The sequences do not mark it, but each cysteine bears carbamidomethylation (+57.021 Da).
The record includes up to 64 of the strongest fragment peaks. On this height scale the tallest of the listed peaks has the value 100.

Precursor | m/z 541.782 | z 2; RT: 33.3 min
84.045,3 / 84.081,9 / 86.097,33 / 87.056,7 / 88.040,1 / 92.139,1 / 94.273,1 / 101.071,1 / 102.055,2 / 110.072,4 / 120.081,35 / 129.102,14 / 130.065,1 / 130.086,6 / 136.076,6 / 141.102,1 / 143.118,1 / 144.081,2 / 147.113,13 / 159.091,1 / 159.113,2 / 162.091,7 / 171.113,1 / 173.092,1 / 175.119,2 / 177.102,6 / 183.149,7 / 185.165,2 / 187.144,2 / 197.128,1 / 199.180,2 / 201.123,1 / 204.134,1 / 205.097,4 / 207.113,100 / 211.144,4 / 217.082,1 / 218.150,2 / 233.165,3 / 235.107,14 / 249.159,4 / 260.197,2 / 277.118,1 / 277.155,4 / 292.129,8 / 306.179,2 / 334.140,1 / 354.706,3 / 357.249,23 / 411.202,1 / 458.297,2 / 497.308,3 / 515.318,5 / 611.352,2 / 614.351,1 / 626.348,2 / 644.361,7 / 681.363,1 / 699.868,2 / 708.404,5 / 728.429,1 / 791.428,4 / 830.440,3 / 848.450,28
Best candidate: SFGFEGTPIK
Reliability: 99%
Mods: none | Calculated monoisotopic mass: 1081.5444 Da | Backbone bonds with an ion: 8 of 9 | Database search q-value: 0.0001 | Organism: Acetivibrio thermocellus | Residues the ladder does not order: S1-F2
Marked peaks:
84.045  E-H2O immonium
84.081  K-NH3 immonium
86.097  L/I immonium
102.055  E immonium
120.081  F immonium
129.102  y1-H2O
130.086  y1-NH3
147.113  y1
177.102  internal-FG-CO
183.149  internal-PI-CO
205.097  internal-FG
207.113  a2
211.144  internal-PI
235.107  b2
249.159  y5-H2O²⁺
260.197  y2
277.118  internal-FE
292.129  b3
334.140  internal-GFE
357.249  y3
458.297  y4
497.308  y5-H2O
515.318  y5
626.348  y6-H2O
644.361  y6
791.428  y7
830.440  y8-H2O
848.450  y8

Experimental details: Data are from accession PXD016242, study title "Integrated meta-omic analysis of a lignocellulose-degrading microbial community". The sample: organism: SEM1b microbial consortium (Ruminiclostridium thermocellum, Coprothermobacter proteolyticus, Methanothermobacter thermautotrophicus and others); material: cells from culture; medium: spruce cellulose medium; time: 23 h. Peptides were generated by digestion with trypsin. The peptide ions were fragmented by HCD; the mass spectrometer was Q Exactive.